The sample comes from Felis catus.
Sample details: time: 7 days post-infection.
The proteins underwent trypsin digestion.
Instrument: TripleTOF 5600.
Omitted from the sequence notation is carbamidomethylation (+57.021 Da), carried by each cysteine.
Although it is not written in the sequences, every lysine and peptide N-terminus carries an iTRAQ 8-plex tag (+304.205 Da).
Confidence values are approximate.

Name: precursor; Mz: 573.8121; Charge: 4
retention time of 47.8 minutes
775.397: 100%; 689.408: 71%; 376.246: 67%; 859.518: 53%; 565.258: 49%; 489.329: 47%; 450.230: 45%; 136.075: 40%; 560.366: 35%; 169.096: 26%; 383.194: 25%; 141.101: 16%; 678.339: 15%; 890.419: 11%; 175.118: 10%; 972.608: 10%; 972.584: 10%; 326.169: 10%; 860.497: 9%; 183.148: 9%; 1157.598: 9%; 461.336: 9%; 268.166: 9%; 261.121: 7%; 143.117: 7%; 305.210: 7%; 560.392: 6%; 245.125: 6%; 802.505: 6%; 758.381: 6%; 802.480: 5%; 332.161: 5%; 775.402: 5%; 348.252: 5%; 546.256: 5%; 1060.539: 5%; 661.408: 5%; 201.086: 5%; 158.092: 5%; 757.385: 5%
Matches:
#1 AIAELGIYPAVDPLDSTSR: very high
Calculated mass: 2291.2316 Da
Cleavages seen: 15 of 18
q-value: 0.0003
Precursor neutral mass: 2291.219 Da
Residues whose order the peaks leave open: A10-V11, S16-S18
What each peak is:
m/z 775.397: y(7)
m/z 689.408: b(4)
m/z 376.246: b(1)
m/z 859.518: b(6)
m/z 565.258: y(5)
m/z 489.329: b(2)
m/z 450.230: y(4)
m/z 136.075: imm(Y)
m/z 560.366: b(3)
m/z 169.096: int(PA)
m/z 383.194: int(PAVD)
m/z 141.101: int(PA-CO)
m/z 678.339: y(6)
m/z 890.419: y(8)
m/z 175.118: y(1)
m/z 972.608: b(7)
m/z 326.169: int(DPL)
m/z 1157.598: y(11)
m/z 461.336: a(2)
m/z 268.166: int(PAV)
m/z 261.121: int(YP)
m/z 305.210: cleaved tag
m/z 245.125: y(2)-NH3
m/z 802.505: b(5)
m/z 758.381: y(7)-NH3
m/z 332.161: int(YPA)
m/z 348.252: a(1)
m/z 1060.539: y(10)
m/z 201.086: int(AE)
m/z 158.092: y(1)-NH3
m/z 757.385: y(7)-H2O